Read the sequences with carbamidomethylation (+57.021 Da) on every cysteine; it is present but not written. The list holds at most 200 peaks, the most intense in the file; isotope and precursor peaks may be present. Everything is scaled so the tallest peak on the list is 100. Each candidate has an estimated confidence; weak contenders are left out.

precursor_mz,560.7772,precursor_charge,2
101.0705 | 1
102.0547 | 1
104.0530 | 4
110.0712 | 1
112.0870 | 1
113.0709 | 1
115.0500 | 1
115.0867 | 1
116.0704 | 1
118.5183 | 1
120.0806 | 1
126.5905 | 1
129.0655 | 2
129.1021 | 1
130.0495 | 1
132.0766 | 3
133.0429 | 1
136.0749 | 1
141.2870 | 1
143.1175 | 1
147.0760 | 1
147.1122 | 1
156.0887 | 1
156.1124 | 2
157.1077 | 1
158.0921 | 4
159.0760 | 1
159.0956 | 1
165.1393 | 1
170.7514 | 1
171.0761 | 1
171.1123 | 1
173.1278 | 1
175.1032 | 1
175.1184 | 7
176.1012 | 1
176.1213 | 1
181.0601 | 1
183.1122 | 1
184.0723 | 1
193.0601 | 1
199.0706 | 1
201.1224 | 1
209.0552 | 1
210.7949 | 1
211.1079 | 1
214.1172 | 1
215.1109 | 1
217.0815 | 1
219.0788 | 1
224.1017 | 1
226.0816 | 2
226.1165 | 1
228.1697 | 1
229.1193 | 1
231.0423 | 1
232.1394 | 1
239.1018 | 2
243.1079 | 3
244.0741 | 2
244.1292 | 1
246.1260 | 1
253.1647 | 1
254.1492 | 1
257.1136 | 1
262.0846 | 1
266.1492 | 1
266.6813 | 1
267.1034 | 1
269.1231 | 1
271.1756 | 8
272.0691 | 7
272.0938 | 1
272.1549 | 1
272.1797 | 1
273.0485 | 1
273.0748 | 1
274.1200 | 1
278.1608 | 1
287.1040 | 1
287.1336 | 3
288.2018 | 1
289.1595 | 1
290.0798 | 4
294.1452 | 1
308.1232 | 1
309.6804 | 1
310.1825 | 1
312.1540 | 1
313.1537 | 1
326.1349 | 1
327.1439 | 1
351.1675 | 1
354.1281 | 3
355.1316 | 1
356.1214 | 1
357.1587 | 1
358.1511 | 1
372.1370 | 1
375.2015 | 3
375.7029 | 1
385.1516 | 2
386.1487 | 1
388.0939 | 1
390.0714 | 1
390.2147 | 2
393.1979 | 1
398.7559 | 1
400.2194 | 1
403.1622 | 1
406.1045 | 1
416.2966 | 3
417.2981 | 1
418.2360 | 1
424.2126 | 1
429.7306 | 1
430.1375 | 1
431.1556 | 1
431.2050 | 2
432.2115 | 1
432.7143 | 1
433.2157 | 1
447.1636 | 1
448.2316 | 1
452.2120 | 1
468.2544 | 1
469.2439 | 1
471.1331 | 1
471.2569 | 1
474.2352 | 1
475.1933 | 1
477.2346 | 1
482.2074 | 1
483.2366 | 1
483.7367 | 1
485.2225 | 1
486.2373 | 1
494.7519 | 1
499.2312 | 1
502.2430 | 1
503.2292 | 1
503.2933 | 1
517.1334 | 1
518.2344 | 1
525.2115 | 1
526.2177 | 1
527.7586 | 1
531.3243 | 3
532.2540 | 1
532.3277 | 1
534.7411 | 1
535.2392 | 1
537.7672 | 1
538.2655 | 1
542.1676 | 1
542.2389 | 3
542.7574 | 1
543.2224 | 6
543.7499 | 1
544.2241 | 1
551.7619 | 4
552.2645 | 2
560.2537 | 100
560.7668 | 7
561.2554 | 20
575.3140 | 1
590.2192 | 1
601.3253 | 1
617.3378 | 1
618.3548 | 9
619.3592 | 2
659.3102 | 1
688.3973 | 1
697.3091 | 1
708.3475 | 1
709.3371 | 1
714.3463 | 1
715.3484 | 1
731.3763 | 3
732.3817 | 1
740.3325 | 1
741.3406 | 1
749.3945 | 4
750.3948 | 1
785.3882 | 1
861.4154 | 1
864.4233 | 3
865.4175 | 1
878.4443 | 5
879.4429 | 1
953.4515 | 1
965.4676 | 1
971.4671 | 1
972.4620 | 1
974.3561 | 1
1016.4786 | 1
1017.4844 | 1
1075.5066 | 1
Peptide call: NQFNNLTNR
Probability correct: 99%
Modified residues: none; Precursor mass error: -2.0 ppm; Share of listed intensity explained: 10%; Backbone bonds with an ion: 6 of 8; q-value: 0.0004; Residues the ladder does not order: N1-Q2, L6-T7
Annotated peaks:
imm. Q 101.0705
imm. R-NH3 112.0870
imm. F 120.0806
y1-H2O 157.1077
y1-NH3 158.0921
y1-NH3 isotope 159.0956
y1 175.1184
y1 isotope 176.1213
a2 215.1109
b2-NH3 226.0816
b2 243.1079
y2 289.1595
y8-H2O 2+ 494.7519
y4 503.2933
y5 617.3378
y6-NH3 714.3463
y6-NH3 isotope 715.3484
y6 731.3763
y6 isotope 732.3817
y7-NH3 861.4154
y7 878.4443
y7 isotope 879.4429

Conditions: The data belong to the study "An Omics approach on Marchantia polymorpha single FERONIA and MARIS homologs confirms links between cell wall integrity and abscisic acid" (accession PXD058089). Sample organism: Marchantia polymorpha. Conditions of this sample: run type: fraction series; material: thallus with rhizoids; pooled conditions: Tak-1, Tak-2, Mpfer-1, Mpmri-1; extract: strong cation exchange fractionation; fraction: SCX fraction 7. Proteins were subjected to digestion with trypsin. Run on Q Exactive Plus, fragmented with HCD.